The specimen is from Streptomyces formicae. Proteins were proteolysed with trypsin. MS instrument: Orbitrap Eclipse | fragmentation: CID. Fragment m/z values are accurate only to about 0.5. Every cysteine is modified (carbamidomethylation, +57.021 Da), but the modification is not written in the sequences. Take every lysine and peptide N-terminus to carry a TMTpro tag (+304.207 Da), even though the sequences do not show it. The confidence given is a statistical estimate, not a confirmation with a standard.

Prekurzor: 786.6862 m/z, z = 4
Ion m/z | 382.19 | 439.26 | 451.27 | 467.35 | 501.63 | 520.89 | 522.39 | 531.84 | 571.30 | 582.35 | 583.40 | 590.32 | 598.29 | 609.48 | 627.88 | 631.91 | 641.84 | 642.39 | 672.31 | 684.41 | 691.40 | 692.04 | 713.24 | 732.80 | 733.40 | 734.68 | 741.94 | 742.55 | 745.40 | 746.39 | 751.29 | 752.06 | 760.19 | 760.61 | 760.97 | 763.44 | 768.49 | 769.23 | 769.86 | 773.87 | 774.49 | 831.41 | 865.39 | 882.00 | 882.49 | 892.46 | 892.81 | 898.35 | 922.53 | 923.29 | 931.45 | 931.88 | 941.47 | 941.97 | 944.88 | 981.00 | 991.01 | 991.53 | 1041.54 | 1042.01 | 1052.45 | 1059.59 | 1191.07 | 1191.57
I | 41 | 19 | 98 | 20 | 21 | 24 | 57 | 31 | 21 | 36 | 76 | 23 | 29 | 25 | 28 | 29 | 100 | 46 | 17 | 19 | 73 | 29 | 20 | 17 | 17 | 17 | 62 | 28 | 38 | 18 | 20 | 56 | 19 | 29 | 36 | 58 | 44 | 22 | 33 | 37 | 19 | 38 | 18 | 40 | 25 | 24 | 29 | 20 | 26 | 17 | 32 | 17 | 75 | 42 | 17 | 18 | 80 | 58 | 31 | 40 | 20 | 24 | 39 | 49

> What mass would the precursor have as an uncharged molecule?
It is 3142.716 Da, since (m/z − 1.00728) × 4 gives that value.

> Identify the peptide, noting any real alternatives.
ATLPFVSYVVTDGNLVTGQNPGSAK - 0.99

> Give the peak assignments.
451.27 is y1, 522.39 is y2, 609.48 is y3, 763.44 is y5, 439.26 is y6 2+, 631.91 is y10 2+, 745.40 is y12 2+, 773.87 is y13 2+, 831.41 is y14 2+, 882.00 is y15 2+, 931.45 is y16 2+, 981.00 is y17 2+, 590.32 is b3, 941.47 is b15 2+, 991.01 is b16 2+, 1042.01 is b17 2+, 1191.57 is b20 2+

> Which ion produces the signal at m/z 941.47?
At m/z 941.47: b15 2+, corresponding to the first 15 residues (ATLPFVSYVVTDGNL), charge 2+.

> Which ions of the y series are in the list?
y1, y2, y3, y5, y6, y10, y12, y13, y14, y15, y16 and y17.

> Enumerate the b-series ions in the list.
b3, b15, b16, b17 and b20.

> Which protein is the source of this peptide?
ThiJ/PfpI family protein (KY5_6644c, A0A291QJB4), residues 193 to 217.